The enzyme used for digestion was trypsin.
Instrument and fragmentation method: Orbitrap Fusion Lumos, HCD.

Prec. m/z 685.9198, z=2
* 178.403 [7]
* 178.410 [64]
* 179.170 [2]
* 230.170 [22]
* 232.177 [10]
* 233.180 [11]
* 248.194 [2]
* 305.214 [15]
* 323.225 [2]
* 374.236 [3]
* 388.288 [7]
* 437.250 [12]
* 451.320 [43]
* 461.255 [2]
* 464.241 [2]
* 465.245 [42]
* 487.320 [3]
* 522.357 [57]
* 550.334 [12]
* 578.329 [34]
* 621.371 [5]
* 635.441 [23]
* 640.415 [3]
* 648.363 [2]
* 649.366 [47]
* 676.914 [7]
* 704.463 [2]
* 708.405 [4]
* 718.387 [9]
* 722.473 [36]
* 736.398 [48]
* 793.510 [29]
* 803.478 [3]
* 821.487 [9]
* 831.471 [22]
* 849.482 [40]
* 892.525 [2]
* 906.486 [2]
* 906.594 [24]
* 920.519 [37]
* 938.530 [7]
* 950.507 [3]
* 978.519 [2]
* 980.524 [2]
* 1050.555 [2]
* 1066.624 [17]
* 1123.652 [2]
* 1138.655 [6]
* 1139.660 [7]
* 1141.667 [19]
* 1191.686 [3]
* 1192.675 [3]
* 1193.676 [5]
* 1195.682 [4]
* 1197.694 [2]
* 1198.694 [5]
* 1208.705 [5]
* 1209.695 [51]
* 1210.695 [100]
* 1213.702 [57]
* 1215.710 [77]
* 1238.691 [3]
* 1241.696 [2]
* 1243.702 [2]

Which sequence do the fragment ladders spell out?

Precursor: m/z 685.9198; charge: 2+; neutral mass: 1369.825 Da.

Start at 19.018 (water plus a proton) and follow the y series from the C-terminus:
y1 451.320: +432.302 = K(+304.21)
y2 522.357: +71.037 = A
y3 635.441: +113.084 = L/I
y4 722.473: +87.032 = S
y5 793.510: +71.037 = A
y6 906.594: +113.084 = L/I
From the final y ion to the whole peptide (MH+): 464.24 = C(+57.02) with the terminal +304.21

b series (read from the N-terminus; start 1.007, a proton):
b1 465.245: +464.238 = C(+57.02) with the terminal +304.21
b2 578.329: +113.084 = L/I
b3 649.366: +71.037 = A
b4 736.398: +87.032 = S
b5 849.482: +113.084 = L/I
b6 920.519: +71.037 = A
The last b ion falls 432.30 short of MH+ minus water, which corresponds to K(+304.21)

It matches (tmtpro)-C(cam)LASIAK(tmtpro), which is 1369.825 Da by calculation. The masses do not tell L from I, so that choice is not read from the ladders.

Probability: 0.99
Ion assignments:
m/z 451.32: y1
m/z 522.36: y2
m/z 635.44: y3
m/z 722.47: y4
m/z 793.51: y5
m/z 906.59: y6
m/z 465.25: b1
m/z 578.33: b2
m/z 649.37: b3
m/z 736.40: b4
m/z 849.48: b5
m/z 920.52: b6
m/z 704.46: y4-H2O
m/z 718.39: b4-H2O
m/z 831.47: b5-H2O
m/z 437.25: a1
m/z 550.33: a2
m/z 621.37: a3
m/z 708.41: a4
m/z 821.49: a5
m/z 892.53: a6
m/z 676.91: p-H2O++
m/z 305.21: whole tag